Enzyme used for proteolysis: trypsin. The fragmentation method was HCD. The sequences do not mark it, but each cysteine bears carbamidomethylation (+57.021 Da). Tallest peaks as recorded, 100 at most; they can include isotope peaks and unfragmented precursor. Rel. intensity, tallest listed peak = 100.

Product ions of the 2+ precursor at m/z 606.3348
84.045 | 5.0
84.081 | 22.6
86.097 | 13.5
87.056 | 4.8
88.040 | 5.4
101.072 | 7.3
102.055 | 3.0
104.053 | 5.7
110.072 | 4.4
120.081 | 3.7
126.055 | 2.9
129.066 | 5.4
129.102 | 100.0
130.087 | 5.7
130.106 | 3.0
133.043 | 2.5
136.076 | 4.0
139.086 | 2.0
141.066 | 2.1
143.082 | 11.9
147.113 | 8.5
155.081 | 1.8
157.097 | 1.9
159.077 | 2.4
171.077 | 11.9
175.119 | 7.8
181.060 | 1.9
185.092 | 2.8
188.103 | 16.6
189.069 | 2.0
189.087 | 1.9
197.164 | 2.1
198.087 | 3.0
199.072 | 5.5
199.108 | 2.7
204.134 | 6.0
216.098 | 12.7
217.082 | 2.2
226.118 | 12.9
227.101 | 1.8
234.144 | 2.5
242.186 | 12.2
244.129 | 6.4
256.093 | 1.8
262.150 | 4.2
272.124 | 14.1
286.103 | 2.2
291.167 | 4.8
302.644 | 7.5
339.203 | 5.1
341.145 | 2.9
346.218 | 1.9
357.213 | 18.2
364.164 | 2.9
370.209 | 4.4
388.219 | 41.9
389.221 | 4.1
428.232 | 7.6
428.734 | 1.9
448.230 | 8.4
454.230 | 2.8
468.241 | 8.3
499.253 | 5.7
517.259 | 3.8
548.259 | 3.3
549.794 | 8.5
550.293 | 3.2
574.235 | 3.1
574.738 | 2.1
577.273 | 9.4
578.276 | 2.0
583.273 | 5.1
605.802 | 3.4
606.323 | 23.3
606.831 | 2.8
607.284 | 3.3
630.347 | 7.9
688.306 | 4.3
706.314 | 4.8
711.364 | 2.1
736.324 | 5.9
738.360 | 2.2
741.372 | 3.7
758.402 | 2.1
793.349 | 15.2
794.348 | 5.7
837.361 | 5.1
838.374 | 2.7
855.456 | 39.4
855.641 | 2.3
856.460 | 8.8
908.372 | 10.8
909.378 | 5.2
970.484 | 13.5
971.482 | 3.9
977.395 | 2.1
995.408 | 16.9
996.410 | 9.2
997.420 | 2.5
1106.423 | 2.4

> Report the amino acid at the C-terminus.
Lysine, i.e. K.

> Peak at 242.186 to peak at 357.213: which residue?
The step is 115.027; aspartate (D) has residue mass 115.027 and matches it.

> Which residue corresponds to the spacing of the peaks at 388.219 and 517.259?
For a gap of 129.040, the match is glutamate (E), with residue mass 129.043.

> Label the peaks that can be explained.
147.113 (y1), 204.134 (y2), 291.167 (y3), 388.219 (y4), 517.259 (y5), 630.347 (y6), 758.402 (y7), 855.456 (y8), 428.232 (y8++), 970.484 (y9), 549.794 (y10++), 242.186 (b2), 357.213 (b3), 129.102 (y1-H2O), 130.087 (y1-NH3), 370.209 (y4-H2O), 499.253 (y5-H2O), 741.372 (y7-NH3), 339.203 (b3-H2O), 341.145 (int. DPQ), 454.230 (int. DPQL), 84.045 (Imm-E-H2O), 84.081 (Imm-K-NH3), 86.097 (Imm-L/I), 88.040 (Imm-D), 101.072 (Imm-Q), 102.055 (Imm-E), 130.106 (y1-H2O isotope), 389.221 (y4 isotope), 428.734 (y8++ isotope), 550.293 (y10++ isotope), 856.460 (y8 isotope), 971.482 (y9 isotope)

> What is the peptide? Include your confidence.
IKDPQLEPSGK
Assignment confidence: 99%
Likely also present: NTSDSEEWSR, charge 2, m/z 605.75; its peaks: 175.119 (y1), 216.098 (b2), 262.150 (y2), 448.230 (y3), 577.273 (y4), 706.314 (y5), 793.349 (y6), 908.372 (y7), 995.408 (y8)